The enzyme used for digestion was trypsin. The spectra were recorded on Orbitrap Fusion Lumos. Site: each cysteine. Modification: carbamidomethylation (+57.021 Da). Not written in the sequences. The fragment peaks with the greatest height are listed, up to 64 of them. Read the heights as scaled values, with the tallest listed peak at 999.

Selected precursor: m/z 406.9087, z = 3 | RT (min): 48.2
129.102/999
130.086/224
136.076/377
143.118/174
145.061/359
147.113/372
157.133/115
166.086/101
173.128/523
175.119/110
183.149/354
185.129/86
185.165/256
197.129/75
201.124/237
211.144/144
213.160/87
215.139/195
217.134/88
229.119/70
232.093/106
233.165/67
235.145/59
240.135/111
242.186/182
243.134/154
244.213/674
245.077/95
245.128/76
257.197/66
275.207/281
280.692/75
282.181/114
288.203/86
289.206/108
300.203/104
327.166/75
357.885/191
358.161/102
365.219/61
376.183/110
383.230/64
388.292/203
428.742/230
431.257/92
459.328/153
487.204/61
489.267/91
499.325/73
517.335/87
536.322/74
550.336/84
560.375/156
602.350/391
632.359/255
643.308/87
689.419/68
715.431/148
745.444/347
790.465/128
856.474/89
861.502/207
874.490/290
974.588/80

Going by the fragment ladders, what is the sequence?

Neutral mass 1217.704 Da (precursor m/z 406.9087, 3+).

Beginning at water plus a proton (19.018), read the y ions from the C-terminus:
y1 147.113: +128.095 = K
y2 275.207: +128.094 = K
y3 388.292: +113.085 = L/I
y4 459.328: +71.036 = A
y5 560.375: +101.047 = T
y6 689.419: +129.044 = E
y7 790.465: +101.046 = T
y8 861.502: +71.037 = A
y9 974.588: +113.086 = L/I
Subtract the last y ion from the whole peptide (MH+): 244.12 = perhaps F + P, or L/I + M (order unknown)

So far the sequence reads <gap 244.12>LATETALKK, with masses in place of the unread parts. L stands for leucine or isoleucine, which have the same mass.

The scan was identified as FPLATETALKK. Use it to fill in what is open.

FP accounts for the 244.12 gap (calc. 244.121).
Its calculated mass is 1217.702 Da, and the precursor gives 1217.704.

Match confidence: 0.99
Peak labels: 129.102 y1-H2O, 130.086 y1-NH3, 147.113 y1, 217.134 a2, 245.128 b2, 257.197 y2-H2O, 275.207 y2, 280.692 y5^2+, 282.181 int PLA, 357.885 y10^3+, 383.230 int PLAT, 388.292 y3, 431.257 y8^2+, 459.328 y4, 536.322 y10^2+, 560.375 y5, 689.419 y6, 790.465 y7, 861.502 y8, 974.588 y9
Probably co-isolated: SGSLELDELKK/3 at m/z 406.89, with 145.061 b2, 232.093 b3, 517.335 y4, 632.359 y5, 745.444 y6, 874.490 y7